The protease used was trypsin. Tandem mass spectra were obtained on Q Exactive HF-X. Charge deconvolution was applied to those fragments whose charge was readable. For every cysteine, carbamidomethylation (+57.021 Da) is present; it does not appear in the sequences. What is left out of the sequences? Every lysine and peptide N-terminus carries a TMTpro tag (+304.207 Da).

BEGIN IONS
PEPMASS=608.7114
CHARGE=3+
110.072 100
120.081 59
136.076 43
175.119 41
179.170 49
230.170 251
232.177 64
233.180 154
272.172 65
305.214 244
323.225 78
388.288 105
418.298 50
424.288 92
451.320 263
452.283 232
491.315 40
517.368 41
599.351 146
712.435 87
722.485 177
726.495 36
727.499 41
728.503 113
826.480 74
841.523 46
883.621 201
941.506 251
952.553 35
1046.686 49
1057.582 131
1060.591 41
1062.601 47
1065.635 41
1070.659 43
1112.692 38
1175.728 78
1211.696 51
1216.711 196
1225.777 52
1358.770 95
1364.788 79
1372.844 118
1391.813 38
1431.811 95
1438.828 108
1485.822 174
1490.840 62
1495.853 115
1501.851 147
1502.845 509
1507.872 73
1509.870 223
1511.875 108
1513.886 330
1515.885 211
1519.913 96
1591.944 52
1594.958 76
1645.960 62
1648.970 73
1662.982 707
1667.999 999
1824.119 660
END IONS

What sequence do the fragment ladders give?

For the precursor at m/z 608.7114 in charge state 3+, the neutral mass is 1823.112 Da.

y fragments, read from the C-terminus, starting with one water and one proton (19.018):
y1 451.320: +432.302 = K(+304.21)
y2 883.621: +432.301 = K(+304.21)
y4 1112.692: +229.071 = a gap that could be D + N
y5 1225.777: +113.085 = L/I
y6 1372.844: +147.067 = F
Subtract the last y ion from the whole peptide (MH+): 451.28 = F with the terminal +304.21

b series (read from the N-terminus; start 1.007, a proton):
b1 452.283: +451.276 = F with the terminal +304.21
b2 599.351: +147.068 = F
b3 712.435: +113.084 = L/I
b4 826.480: +114.045 = N
b5 941.506: +115.026 = D
What is left from the last b ion to MH+ less water: 864.60 = tentatively K(+304.21) + K(+304.21)

Spectrum assigned to FFLNDKK (calc. 1823.113 Da). The ladders do not distinguish L from I.

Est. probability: 0.99
Interpreted peaks:
120.081 immonium F
305.214 cleaved tag
424.288 a1
451.320 y1
452.283 b1
491.315 y3-NH3++
599.351 b2
712.435 b3
826.480 b4
883.621 y2
941.506 b5
1112.692 y4
1225.777 y5
1372.844 y6
1824.119 parent